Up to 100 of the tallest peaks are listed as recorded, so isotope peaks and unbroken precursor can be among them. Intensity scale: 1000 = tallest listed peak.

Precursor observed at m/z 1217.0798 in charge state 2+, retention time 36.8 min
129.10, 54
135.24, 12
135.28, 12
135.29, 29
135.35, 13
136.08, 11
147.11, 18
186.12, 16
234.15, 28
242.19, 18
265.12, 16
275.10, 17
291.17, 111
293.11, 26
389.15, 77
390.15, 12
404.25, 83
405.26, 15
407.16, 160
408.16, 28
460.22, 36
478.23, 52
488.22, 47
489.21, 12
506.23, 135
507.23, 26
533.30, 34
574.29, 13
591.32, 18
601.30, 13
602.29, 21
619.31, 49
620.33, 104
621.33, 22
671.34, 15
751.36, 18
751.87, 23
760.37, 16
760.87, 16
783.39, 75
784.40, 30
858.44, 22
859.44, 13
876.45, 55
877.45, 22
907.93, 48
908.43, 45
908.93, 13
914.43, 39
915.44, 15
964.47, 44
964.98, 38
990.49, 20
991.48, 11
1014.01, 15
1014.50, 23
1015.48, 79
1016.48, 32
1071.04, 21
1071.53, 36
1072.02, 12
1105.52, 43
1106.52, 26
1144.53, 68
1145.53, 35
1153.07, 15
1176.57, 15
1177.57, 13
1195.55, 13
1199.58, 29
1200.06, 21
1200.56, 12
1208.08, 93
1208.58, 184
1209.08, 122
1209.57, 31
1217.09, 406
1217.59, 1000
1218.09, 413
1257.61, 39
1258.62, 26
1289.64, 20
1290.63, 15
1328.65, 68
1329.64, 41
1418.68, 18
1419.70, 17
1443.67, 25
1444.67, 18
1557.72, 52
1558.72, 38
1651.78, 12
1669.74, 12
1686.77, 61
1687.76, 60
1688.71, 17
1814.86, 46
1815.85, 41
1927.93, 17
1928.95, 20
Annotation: 147.11: y1+, 234.15: y2+, 291.17: y3+, 404.25: y4+, 533.30: y5+, 620.33: y6+, 783.39: y7+, 914.43: y8+, 1015.48: y9+, 1144.53: y10+, 1257.61: y11+, 1328.65: y12+, 1443.67: y13+, 1557.72: y14+, 1686.77: y15+, 1814.86: y16+, 907.93: y16++, 1927.93: y17+, 964.47: y17++, 1014.01: y18++, 1071.04: y19++, 293.11: b2+, 407.16: b3+, 506.23: b4+, 619.31: b5+, 876.45: b7+, 990.49: b8+, 1105.52: b9+, 1176.57: b10+, 1289.64: b11+, 1418.68: b12+, 760.37: b13++, 129.10: y1-H2O+, 1669.74: y15-NH3+, 275.10: b2-H2O+, 389.15: b3-H2O+, 488.22: b4-H2O+, 601.30: b5-H2O+, 858.44: b7-H2O+, 751.36: b13-H2O++, 751.87: b13-NH3++, 265.12: a2+, 478.23: a4+, 591.32: a5+, 1208.08: precursor-H2O++, 1208.58: precursor-NH3++, 1217.09: precursor++, 242.19: int LK, 136.08: immonium Y, 390.15: b3-H2O+ isotope, 405.26: y4+ isotope, 408.16: b3+ isotope, 507.23: b4+ isotope, 621.33: y6+ isotope, 760.87: b13++ isotope, 784.40: y7+ isotope, 859.44: b7-H2O+ isotope, 877.45: b7+ isotope, 908.43: y16++ isotope, 908.93: y16++ 2nd isotope, 915.44: y8+ isotope, 964.98: y17++ isotope, 1016.48: y9+ isotope, 1106.52: b9+ isotope, 1145.53: y10+ isotope, 1177.57: b10+ isotope, 1209.08: precursor-NH3++ isotope, 1217.59: precursor++ isotope, 1218.09: precursor++ 2nd isotope, 1258.62: y11+ isotope, 1329.64: y12+ isotope, 1444.67: y13+ isotope, 1558.72: y14+ isotope, 1815.85: y16+ isotope
Putative peptide: EYNVLKENDALETMYSEIGSK
Match probability: 0.99
Elemental formula: C105H165N25O39S
Calculated mass: 2432.1417 Da
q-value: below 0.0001
Source protein: Large ribosomal subunit protein eL20 (rpl18a, Q6M157)
Protein's organism: Methanococcus maripaludis
Order taken from the database: E1-Y2

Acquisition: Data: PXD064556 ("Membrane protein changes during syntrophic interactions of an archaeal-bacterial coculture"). Species listed for the study: Nitratidesulfovibrio vulgaris str. Hildenborough and Methanococcus maripaludis S2. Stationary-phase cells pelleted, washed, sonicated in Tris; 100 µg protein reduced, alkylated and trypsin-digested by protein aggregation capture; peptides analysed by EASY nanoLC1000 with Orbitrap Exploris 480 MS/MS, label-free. The sample: material: whole cells; medium: CCMA medium, anaerobic, 37 °C; time: stationary phase. Enzyme: trypsin. Peptides were fragmented with HCD and the spectra were recorded on Orbitrap Exploris 480.